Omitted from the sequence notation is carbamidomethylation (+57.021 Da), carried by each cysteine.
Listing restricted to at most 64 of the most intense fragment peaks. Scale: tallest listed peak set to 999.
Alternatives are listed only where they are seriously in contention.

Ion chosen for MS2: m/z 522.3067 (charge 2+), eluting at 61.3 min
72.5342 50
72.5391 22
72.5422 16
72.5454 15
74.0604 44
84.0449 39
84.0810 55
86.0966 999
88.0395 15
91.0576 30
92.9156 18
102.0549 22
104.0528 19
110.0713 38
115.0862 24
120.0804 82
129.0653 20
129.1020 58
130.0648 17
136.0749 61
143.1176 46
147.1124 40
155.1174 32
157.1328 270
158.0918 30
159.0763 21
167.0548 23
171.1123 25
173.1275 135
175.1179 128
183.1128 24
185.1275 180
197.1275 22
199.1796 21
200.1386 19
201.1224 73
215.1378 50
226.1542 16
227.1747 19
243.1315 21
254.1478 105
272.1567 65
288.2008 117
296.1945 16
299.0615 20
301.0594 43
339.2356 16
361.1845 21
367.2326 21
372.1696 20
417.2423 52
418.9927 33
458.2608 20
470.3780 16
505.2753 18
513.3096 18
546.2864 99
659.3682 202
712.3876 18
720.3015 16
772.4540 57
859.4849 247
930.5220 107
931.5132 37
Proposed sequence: IASILEEIR (99%)
Mods: none
Molecular formula: C46H82N12O15
Theoretical neutral mass: 1042.6023 Da
Error: -3.3 ppm
Intensity explained: 74%
Cleavages seen: 8 of 8
Protein's organism: Nitrospira moscoviensis
Observed mass: 1042.599 Da
Labelled peaks: y1 (175.1179); y2 (288.2008); y3 (417.2423); y4 (546.2864); y5 (659.3682); y6 (772.4540); y7 (859.4849); y8 (930.5220); b2 (185.1275); b3 (272.1567); y1-NH3 (158.0918); b3-H2O (254.1478); b4-H2O (367.2326); a2 (157.1328); int(AS) (159.0763); int(SI-CO) (173.1275); int(SI-H2O) (183.1128); int(IL-CO) (199.1796); int(SI) (201.1224); int(LE-CO) (215.1378); int(IL) (227.1747); int(LE) (243.1315); Imm-E-H2O (84.0449); Imm-L/I (86.0966); Imm-E (102.0549)

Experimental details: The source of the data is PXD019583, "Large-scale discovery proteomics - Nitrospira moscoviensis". organism=Nitrospira moscoviensis. Digestion of the proteins employed trypsin. Mass spectrometer used: Q Exactive.